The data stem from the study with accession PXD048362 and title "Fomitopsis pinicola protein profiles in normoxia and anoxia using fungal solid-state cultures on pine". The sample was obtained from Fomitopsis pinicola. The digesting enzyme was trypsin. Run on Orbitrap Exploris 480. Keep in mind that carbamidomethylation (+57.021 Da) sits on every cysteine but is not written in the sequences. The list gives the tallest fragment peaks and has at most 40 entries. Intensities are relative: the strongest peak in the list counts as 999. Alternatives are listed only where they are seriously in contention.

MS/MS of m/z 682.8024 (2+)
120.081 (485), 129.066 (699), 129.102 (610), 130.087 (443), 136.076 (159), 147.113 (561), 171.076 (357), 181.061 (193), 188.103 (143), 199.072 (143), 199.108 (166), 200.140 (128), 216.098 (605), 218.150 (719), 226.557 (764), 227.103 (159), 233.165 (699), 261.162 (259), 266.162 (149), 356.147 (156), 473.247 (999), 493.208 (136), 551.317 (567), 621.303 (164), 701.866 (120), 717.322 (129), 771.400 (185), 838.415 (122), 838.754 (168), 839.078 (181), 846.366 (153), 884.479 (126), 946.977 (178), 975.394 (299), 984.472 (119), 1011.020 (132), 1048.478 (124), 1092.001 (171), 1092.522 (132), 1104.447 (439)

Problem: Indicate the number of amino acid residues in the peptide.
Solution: A total of 11 residues.

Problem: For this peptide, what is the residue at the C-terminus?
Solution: R = arginine.

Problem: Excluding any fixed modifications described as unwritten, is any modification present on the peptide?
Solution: No, there is none to report.

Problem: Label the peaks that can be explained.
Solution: 473.247 (y4), 717.322 (y6 +ED), 846.366 (y7 +E), 975.394 (y8 +E), 1104.447 (y9 +E), 261.162 (b2 +LF), 233.165 (a2), 120.081 (imm F)

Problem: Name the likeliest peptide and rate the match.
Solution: LFEEEEDPSNR
How sure: confident, 99%